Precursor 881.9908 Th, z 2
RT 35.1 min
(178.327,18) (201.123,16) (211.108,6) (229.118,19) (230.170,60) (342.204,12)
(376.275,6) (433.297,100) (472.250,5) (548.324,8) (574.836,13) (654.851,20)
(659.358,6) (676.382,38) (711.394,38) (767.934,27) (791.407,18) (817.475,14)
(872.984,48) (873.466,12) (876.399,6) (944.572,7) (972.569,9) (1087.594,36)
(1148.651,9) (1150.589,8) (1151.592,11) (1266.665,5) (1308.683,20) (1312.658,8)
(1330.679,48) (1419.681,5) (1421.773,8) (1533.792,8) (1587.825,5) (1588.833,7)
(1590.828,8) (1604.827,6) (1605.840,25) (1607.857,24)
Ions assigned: 201.123 a(2); 211.108 b(2)-18; 229.118 b(2); 230.170 tag ion; 342.204 b(3); 376.275 y(1); 433.297 y(2); 548.324 y(3); 574.836 y(6)(2+); 654.851 y(7)(2+); 659.358 y(4)-17; 676.382 y(4); 711.394 y(8)(2+); 767.934 y(9)(2+); 791.407 y(5); 817.475 y(10)(2+); 872.984 parent-18(2+); 873.466 parent-17(2+); 944.572 a(6); 972.569 b(6); 1087.594 b(7); 1148.651 y(6); 1308.683 y(7); 1312.658 b(9)-18; 1330.679 b(9); 1421.773 y(8)
Leading candidate: EVILC[+57.0215]K[+229.1629]DQDGK[+229.1629]
Probability correct: 99%
Other candidates: none
Modified residues: carbamidomethylation on C5, a TMT 6/10/11-plex tag on K6 and a TMT 6/10/11-plex tag on K11
Monoisotopic mass: 1761.9701 Da
Precursor error: -1.7 ppm
Matched intensity: 81%
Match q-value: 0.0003
Organism: Homo sapiens
Measured neutral mass: 1761.967 Da

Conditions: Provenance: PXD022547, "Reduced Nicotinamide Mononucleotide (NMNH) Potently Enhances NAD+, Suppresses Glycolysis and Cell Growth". Sample from Homo sapiens. Sample conditions: material: cultured cells. Protein cleavage by trypsin. Instrument used: Orbitrap Fusion Lumos. Fragmentation used: HCD.